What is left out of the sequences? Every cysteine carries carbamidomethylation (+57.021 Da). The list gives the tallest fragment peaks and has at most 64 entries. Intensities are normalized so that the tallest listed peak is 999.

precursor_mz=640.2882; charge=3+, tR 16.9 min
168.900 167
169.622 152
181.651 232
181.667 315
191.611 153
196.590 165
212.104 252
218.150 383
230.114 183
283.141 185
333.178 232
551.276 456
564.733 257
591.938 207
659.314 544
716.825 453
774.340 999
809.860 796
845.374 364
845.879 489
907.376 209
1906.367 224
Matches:
- AGTAADDTDNRQGGQQDAK	fairly confident
Mods: none | Formula: C73H119N27O34 | Calculated monoisotopic mass: 1917.8413 Da | Error: +0.8 ppm | Explained intensity: 72% | Protein: Transcription termination factor Rho (rho, P9WHF3) | Residues: 140-158 | Organism: Mycobacterium tuberculosis | Order not shown by the fragments: A1-T3, T8-D9, N10-Q16, A18-K19
Ions assigned:
  218.150 y2
  333.178 y3
  551.276 y10²⁺
  659.314 y12²⁺
  716.825 y13²⁺
  774.340 y14²⁺
  809.860 y15²⁺
  845.374 y16²⁺
  230.114 b3
  212.104 b3-H2O
  283.141 b4-H2O
  845.879 y16²⁺ isotope

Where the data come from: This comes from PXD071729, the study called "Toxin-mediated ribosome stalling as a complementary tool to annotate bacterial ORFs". The sample under study is from Mycobacterium tuberculosis H37Rv. The proteins had been digested by trypsin. The peptides were measured on Orbitrap Eclipse.